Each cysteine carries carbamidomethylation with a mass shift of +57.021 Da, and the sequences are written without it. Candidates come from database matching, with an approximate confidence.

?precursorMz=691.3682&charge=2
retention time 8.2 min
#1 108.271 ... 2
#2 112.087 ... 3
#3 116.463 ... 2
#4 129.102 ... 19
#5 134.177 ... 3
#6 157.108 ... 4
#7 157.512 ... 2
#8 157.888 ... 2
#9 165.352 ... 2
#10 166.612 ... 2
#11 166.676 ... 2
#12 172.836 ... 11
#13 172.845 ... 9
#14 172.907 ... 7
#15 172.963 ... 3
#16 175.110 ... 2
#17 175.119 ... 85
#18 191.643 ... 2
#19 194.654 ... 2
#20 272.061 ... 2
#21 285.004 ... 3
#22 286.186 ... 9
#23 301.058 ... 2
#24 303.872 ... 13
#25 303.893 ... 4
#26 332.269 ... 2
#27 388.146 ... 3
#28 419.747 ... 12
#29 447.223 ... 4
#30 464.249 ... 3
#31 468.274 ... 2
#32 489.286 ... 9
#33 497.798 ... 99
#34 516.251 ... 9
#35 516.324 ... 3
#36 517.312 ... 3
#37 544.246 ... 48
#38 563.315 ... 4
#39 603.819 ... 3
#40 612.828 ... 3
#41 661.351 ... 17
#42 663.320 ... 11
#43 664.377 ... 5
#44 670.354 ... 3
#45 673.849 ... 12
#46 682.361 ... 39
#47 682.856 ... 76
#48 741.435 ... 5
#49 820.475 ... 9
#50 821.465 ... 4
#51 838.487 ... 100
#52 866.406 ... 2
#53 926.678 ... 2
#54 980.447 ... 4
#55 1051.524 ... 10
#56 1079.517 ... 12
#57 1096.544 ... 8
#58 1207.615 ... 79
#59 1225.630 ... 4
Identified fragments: 175.12 -> y1 +R, 516.32 -> y5, 741.44 -> y8 +PGA, 838.49 -> y9 +P, 419.75 -> y9(2+), 497.80 -> y10(2+) +R, 388.15 -> b4, 544.25 -> b5 +R, 866.41 -> b9, 980.45 -> b11 +GG, 1079.52 -> b12 +V, 1207.62 -> b13 +K, 157.11 -> y1-H2O, 286.19 -> y2-NH3, 821.47 -> y9-NH3, 489.29 -> y10-NH3(2+), 603.82 -> y12-NH3(2+), 516.25 -> a5, 1051.52 -> a12, 682.36 -> prec-H2O(2+), 682.86 -> prec-NH3(2+), 112.09 -> R-NH3 immonium
Candidate sequences:
* ASNDRPPGAGGVKR (99%)
PTMs: none | Mass error: -0.3 ppm | Intensity explained: 77% | Observed mass: 1380.722 Da

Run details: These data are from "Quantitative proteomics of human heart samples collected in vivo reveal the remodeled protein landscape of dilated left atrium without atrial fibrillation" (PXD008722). The sample is from Homo sapiens. Recorded for this sample: material: right atrium biopsy; clinical group: mitral valve regurgitation; fraction: 12. The proteins underwent trypsin digestion. Peptides were fragmented with HCD and the spectra were recorded on Q Exactive.